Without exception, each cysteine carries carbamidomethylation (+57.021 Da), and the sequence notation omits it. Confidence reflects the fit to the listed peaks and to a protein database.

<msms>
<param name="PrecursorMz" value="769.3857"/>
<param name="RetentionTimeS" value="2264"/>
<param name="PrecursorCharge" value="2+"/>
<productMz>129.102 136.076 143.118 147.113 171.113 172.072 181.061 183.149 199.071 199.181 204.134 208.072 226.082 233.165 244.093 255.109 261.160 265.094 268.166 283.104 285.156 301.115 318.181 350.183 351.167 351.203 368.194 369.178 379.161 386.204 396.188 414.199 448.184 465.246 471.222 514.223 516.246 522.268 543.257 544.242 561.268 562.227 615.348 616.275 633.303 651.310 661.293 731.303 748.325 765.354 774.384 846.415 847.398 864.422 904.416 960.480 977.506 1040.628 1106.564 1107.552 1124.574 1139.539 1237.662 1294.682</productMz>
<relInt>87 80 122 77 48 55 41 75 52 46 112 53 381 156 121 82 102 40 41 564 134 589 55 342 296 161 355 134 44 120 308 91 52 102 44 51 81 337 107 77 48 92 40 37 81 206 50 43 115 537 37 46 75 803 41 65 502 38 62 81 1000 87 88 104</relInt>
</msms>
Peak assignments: 147.113 [y1+ +K]; 204.134 [y2+ +G]; 351.203 [y3+ +F]; 465.246 [y4+ +N]; 522.268 [y5+ +G]; 651.310 [y6+ +E]; 765.354 [y7+ +N]; 864.422 [y8+ +V]; 977.506 [y9+ +I]; 1124.574 [y10+ +F]; 1237.662 [y11+ +I]; 1294.682 [y12+ +G]; 244.093 [b2+ +EN]; 301.115 [b3+ +G]; 414.199 [b4+ +I]; 561.268 [b5+ +F]; 129.102 [y1-H2O+]; 633.303 [y6-H2O+]; 748.325 [y7-NH3+]; 846.415 [y8-H2O+]; 847.398 [y8-NH3+]; 960.480 [y9-NH3+]; 1106.564 [y10-H2O+]; 1107.552 [y10-NH3+]; 226.082 [b2-H2O+]; 283.104 [b3-H2O+]; 396.188 [b4-H2O+]; 543.257 [b5-H2O+]; 544.242 [b5-NH3+]; 386.204 [a4+]; 143.118 [GI-CO internal]; 171.113 [GI internal]; 172.072 [NG internal]; 233.165 [IF-CO internal]; 261.160 [IF internal]; 285.156 [NGI internal]; 318.181 [GIF internal]; 448.184 [EGNF internal]
Peptide: ENGIFIVNEGNFGK (prob. 99%)
Elemental formula: C69H104N18O22
Calculated monoisotopic mass: 1536.7573 Da
Mass error: -0.3 ppm
Intensity explained: 77%
Cleavages seen: 12 of 13
Species: Flavobacterium johnsoniae
Precursor neutral mass: 1536.757 Da
Peptide ends: one end was not made by the enzyme
Order not shown by the fragments: E1-N2

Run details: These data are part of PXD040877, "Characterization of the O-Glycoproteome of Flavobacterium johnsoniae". Sample source (organism): Flavobacterium johnsoniae UW101. Sample conditions: strain: UW101; extract: SDS-PAGE gel bands, trypsin digest. Digestion protease: trypsin. The instrument in this experiment was Orbitrap Fusion Lumos.